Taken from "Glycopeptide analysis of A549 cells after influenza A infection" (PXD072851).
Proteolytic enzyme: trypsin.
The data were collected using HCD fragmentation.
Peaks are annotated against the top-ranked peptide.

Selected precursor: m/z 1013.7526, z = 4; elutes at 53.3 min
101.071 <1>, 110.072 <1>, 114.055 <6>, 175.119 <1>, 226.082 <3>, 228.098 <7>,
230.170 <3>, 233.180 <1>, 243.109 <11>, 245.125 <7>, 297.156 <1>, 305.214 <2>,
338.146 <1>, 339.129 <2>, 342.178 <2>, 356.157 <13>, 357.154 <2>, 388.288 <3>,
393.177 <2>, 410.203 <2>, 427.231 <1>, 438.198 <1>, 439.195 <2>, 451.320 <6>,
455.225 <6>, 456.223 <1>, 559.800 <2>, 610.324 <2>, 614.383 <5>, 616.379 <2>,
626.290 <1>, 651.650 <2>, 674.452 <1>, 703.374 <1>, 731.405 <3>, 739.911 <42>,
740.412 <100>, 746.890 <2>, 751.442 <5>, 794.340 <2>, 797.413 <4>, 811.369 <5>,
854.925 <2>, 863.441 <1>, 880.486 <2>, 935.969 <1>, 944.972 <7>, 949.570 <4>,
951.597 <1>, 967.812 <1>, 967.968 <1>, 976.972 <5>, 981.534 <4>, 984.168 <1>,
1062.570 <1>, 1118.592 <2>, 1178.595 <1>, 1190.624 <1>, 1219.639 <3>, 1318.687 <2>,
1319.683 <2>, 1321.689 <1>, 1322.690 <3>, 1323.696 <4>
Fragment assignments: immonium Q (101.071), immonium H (110.072), b1 (114.055), b2 (228.098), int. GNA (243.109), intact tag (305.214), b3-H2O (338.146), b3-NH3 (339.129), int. NQV (342.178), b3 (356.157), int. NGNA (357.154), a4 (427.231), b4-NH3 (438.198), y1 (451.320), b4 (455.225), int. NQVN (456.223), y6++ (559.800), y7++ (610.324), y2 (614.383), b6 (626.290), y14+++ (651.650), int. QLK[TMTpro] (674.452), y9++ (703.374), y10++ (746.890), y3 (751.442), b8-NH3 (794.340), y11++ (797.413), b8 (811.369), y12++ (854.925), y4 (880.486), y14-CH4SO++ (944.972), y19+++ (967.812), y14-H2O++ (967.968), y14++ (976.972), y5 (981.534), y6 (1118.592), y7 (1219.639)
Matches:
* [Acetyl]-ANQVNGNAVQLK[TMTpro]EEEEPM[Oxidation]DTSSVTHTEHYK[TMTpro]	near certain, 99%
Mods: acetylation on the N-terminus, a TMTpro tag on K12, oxidation on M18 and a TMTpro tag on K30
Calculated mass: 4050.9726 Da
Explained intensity: 39%
Cleavages seen: 19 of 29
Neutral mass: 4050.981 Da